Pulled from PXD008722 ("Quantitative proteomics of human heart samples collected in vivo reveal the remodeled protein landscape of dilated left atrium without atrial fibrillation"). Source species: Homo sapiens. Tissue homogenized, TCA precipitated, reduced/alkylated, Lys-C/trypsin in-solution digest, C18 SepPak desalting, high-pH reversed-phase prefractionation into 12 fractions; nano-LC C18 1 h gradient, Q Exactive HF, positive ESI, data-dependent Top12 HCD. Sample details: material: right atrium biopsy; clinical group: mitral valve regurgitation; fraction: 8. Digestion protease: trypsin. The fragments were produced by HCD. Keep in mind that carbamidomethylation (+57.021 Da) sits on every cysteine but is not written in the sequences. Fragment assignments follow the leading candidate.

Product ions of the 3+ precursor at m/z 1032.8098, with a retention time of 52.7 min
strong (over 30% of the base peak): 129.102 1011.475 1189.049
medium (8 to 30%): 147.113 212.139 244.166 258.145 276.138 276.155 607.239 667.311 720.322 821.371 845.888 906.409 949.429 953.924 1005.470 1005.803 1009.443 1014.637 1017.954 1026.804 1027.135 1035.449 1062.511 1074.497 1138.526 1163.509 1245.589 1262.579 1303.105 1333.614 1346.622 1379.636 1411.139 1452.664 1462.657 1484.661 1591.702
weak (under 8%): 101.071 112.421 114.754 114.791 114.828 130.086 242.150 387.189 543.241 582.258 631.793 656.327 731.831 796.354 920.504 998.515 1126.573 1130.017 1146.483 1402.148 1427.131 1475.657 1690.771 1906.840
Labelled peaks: {"101.071": "imm Q", "129.102": "y(1)-18", "130.086": "y(1)-17", "147.113": "y(1)", "212.139": "b(2)-64", "242.150": "QL internal", "258.145": "y(2)-18", "276.138": "b(2)", "276.155": "y(2)", "387.189": "y(3)-18", "543.241": "b(5)-64", "582.258": "y(9)^2", "607.239": "b(5)", "631.793": "y(10)^2", "656.327": "b(6)-64", "667.311": "y(11)^2", "720.322": "b(6)", "731.831": "y(12)^2", "796.354": "y(13)^2", "821.371": "b(7)", "845.888": "y(14)^2", "906.409": "y(7)", "949.429": "b(8)", "953.924": "y(16)^2", "998.515": "b(9)-64", "1009.443": "y(17)-17^2", "1011.475": "parent-64^3", "1017.954": "y(17)^2", "1026.804": "parent-18^3", "1027.135": "parent-17^3", "1035.449": "y(8)", "1062.511": "b(9)", "1074.497": "y(18)^2", "1126.573": "b(10)-64", "1130.017": "y(19)-17^2", "1138.526": "y(19)^2", "1146.483": "y(9)-17", "1163.509": "y(9)", "1189.049": "y(20)^2", "1245.589": "y(21)^2", "1262.579": "y(10)", "1303.105": "y(22)^2", "1333.614": "y(11)", "1346.622": "b(23)^2", "1411.139": "b(24)^2", "1452.664": "y(25)-64^2", "1462.657": "y(12)", "1475.657": "b(25)^2", "1484.661": "y(25)^2", "1591.702": "y(13)", "1690.771": "y(14)", "1906.840": "y(16)"}
ID: KM[Oxidation]ESDLTQLQSEVEEAVQECRNAEEK - 0.99
Elemental formula: C124H206N36O52S2; Precursor error: +1.7 ppm; Share of listed intensity explained: 88%; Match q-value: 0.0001; Species: Homo sapiens; Order taken from the database: E3-S4, S11-E12, C20-A23